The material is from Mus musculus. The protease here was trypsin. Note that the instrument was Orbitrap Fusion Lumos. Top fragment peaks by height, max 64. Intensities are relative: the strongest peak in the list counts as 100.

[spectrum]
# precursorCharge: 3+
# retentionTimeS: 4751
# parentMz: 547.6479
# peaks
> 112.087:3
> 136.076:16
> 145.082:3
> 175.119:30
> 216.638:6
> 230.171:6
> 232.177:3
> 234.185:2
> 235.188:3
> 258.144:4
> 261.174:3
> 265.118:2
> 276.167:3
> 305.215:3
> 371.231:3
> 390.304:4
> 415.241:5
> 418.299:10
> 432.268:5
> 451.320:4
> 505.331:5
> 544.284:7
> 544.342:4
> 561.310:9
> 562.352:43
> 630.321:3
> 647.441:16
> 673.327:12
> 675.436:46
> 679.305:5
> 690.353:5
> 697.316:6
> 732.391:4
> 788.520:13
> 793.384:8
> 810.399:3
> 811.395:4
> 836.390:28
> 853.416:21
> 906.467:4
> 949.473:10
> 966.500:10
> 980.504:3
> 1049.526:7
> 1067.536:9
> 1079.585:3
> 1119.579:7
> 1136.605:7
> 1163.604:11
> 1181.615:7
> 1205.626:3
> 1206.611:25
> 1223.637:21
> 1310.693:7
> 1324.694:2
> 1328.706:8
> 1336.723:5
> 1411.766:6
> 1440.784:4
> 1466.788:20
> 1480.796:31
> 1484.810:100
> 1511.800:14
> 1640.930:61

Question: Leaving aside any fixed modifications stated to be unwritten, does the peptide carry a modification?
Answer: Yes, as follows: a TMTpro tag on the N-terminus.

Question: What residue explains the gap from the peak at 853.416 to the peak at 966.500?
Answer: The step is 113.084; leucine or isoleucine (L/I) has residue mass 113.084 and matches it.

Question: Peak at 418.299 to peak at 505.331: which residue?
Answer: For a gap of 87.032, the match is serine (S), with residue mass 87.032.

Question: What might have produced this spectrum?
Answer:
#1 [TMTpro]-ISGLIYEETRGV, highly likely, 90%

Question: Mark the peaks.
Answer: 112.087: immonium R-NH3; 136.076: immonium Y; 258.144: int. SGL; 305.215: cleaved tag; 371.231: int. SGLI; 390.304: a1; 418.299: b1; 505.331: b2; 544.342: b3-H2O; 562.352: b3; 647.441: a4; 673.327: y6-NH3; 675.436: b4; 690.353: y6; 788.520: b5; 836.390: y7-NH3; 853.416: y7; 949.473: y8-NH3; 966.500: y8; 1079.585: y9; 1119.579: y10-NH3; 1136.605: y10; 1205.626: y11-H2O; 1206.611: y11-NH3; 1223.637: y11; 1310.693: b9; 1640.930: precursor

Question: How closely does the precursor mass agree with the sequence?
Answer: The deviation from the calculated m/z of 547.6441 is +6.9 ppm.